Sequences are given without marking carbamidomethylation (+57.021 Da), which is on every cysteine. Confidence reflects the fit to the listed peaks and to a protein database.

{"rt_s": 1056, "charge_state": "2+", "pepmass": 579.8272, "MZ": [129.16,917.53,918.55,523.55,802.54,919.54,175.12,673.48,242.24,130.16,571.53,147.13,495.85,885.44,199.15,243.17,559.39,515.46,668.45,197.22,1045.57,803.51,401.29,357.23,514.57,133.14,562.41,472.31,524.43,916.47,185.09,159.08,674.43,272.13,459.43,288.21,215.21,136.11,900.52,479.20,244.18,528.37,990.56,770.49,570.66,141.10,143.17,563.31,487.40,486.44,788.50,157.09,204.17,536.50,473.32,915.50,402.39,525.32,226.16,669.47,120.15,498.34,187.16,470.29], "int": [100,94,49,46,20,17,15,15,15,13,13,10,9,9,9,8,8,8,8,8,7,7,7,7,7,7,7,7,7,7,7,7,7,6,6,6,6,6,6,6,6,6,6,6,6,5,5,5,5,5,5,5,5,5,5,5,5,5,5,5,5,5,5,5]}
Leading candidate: LKDENSALLR
Confidence: 99%
PTMs: none
Formula: C49H87N15O17
Calculated mass: 1157.6404 Da
Error: -0.5 ppm
Source protein: PRKC apoptosis WT1 regulator protein (A0A913XDH6)
Location: 234-243
Taxon: Exaiptasia diaphana
Observed mass: 1157.640 Da
Annotation:
y8	917.53
y8 13C	918.55
y9++	523.55
y7	802.54
y1	175.12
y6	673.48
b2	242.24
y5	559.39
y9	1045.57
y7 13C	803.51
y3	401.29
b3	357.23
y4	472.31
y6 13C	674.43
y2	288.21
y8-NH3	900.52
y1-H2O	157.09

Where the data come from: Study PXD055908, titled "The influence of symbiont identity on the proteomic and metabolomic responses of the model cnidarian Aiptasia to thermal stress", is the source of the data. Source organism: Exaiptasia diaphana. Sample conditions: material: host tissue fraction (symbionts removed). Digested with trypsin. Recorded with HCD fragmentation (instrument: Orbitrap Fusion Lumos). Expect fragment mass errors of up to 0.5 m/z.